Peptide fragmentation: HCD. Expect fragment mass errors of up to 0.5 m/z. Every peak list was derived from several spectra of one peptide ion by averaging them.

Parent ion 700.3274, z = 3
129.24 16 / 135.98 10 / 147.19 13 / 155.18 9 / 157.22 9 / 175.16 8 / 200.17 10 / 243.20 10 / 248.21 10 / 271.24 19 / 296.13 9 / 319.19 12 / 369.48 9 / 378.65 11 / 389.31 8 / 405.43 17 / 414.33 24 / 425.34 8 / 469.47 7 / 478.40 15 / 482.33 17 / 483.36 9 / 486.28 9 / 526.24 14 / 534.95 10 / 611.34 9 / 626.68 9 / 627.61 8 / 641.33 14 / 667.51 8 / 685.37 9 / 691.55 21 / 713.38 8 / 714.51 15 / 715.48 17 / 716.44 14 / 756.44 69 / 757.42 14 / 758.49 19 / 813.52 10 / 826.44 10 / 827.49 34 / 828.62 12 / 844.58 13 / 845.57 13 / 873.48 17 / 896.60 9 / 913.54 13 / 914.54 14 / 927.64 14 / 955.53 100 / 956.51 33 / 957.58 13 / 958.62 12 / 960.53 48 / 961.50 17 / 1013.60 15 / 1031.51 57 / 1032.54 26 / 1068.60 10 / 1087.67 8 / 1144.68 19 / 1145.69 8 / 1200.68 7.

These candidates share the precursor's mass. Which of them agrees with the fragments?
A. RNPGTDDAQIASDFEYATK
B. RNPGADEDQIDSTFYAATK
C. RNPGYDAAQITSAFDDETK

Choice A (RNPGTDDAQIASDFEYATK).

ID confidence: firm
Interpreted peaks:
mz,ion
955.53,b9
756.44,b7
1031.51,y9
960.53,y8
827.49,b8
956.51,b9 13C
1032.54,y9 13C
414.33,b8²⁺
758.49,y6
271.24,b2
1144.68,y10
482.33,y4
961.50,y8 13C
873.48,y7
129.24,a1 or y1-H2O
1013.60,y9-H2O
478.40,b9²⁺
757.42,b7 13C
641.33,b6
147.19,y1
319.19,y3
828.62,b8 13C
243.20,a2
534.95,b10²⁺
248.21,y2
1068.60,b10
611.34,y5
1145.69,y10 13C
425.34,b4
469.47,b9-H2O²⁺